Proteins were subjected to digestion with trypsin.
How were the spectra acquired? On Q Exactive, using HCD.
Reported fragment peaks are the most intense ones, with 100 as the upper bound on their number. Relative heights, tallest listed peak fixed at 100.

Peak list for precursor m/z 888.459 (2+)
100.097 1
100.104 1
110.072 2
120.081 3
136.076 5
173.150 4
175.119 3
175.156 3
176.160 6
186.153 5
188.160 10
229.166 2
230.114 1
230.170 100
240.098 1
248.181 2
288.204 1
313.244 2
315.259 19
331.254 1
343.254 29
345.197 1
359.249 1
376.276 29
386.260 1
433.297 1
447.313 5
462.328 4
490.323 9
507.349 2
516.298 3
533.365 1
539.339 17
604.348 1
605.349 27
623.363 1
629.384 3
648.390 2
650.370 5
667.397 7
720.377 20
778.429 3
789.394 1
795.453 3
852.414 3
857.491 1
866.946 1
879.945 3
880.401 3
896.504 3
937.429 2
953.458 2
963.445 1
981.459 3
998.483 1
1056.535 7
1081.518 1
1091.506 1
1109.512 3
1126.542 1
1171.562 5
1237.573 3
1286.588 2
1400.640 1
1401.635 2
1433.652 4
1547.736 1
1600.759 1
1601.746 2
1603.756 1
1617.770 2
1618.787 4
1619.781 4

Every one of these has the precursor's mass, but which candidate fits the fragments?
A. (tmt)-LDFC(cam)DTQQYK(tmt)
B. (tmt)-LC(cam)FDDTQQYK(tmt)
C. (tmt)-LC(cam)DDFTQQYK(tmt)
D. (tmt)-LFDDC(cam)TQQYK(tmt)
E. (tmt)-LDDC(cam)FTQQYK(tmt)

Answer: D

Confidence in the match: 0.99
Ion assignments: F immonium (120.081) | Y immonium (136.076) | int(TQ) (230.114) | whole tag (230.170) | a1 (315.259) | b1 (343.254) | y1-NH3 (359.249) | y1 (376.276) | a2 (462.328) | b2 (490.323) | y2 (539.339) | b3 (605.349) | y3-NH3 (650.370) | y3 (667.397) | b4 (720.377) | y4-NH3 (778.429) | y4 (795.453) | a5 (852.414) | prec-NH3++ (879.945) | b5 (880.401) | y5 (896.504) | a6 (953.458) | b6-H2O (963.445) | b6 (981.459) | y6 (1056.535) | a7 (1081.518) | b7-H2O (1091.506) | b7 (1109.512) | y7 (1171.562) | b8 (1237.573) | y8 (1286.588) | b9 (1400.640) | b9 M+1 (1401.635) | y9 (1433.652)